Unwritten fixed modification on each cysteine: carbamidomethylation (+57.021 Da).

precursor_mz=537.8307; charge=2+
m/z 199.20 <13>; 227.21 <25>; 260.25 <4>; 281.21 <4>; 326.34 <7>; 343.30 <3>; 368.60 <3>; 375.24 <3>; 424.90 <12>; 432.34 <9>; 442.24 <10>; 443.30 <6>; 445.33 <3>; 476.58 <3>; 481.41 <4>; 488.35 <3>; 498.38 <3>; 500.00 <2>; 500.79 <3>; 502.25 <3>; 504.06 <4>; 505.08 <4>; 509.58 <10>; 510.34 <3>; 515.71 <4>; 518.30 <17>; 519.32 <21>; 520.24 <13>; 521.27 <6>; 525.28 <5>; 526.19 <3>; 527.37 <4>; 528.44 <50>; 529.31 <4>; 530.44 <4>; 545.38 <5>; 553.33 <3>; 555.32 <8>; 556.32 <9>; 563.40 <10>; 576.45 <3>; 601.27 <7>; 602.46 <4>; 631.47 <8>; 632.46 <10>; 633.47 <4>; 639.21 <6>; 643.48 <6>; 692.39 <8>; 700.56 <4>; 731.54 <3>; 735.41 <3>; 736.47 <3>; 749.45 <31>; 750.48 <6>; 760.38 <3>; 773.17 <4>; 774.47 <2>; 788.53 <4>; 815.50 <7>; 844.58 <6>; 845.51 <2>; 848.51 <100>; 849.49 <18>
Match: ILVGFLGDLK (high)
Molecular formula: C52H87N11O13
Calculated mass: 1073.6485 Da
Mass error: -1.5 ppm
Intensity explained: 56%
Cleavages seen: 7 of 9
From protein: MFS domain-containing protein (CGI_10012292, K1Q1H7)
Location: 352-361
Residues whose order the peaks leave open: L9-K10
Ion assignments:
m/z 199.20: a2
m/z 227.21: b2
m/z 260.25: y2
m/z 326.34: b3
m/z 375.24: y3
m/z 424.90: y8^2
m/z 432.34: y4
m/z 527.37: y5-H2O
m/z 528.44: precursor-H2O^2
m/z 545.38: y5
m/z 643.48: b6
m/z 692.39: y6
m/z 700.56: b7
m/z 749.45: y7
m/z 750.48: y7+i
m/z 815.50: b8
m/z 848.51: y8
m/z 849.49: y8+i

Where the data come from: The sample was sourced from Magallana gigas. Recorded for this sample: material: gill mitochondria; extract: phosphoprotein-enriched mitochondrial proteins. Digestion enzyme: trypsin. Expect fragment mass errors of up to 0.5 m/z.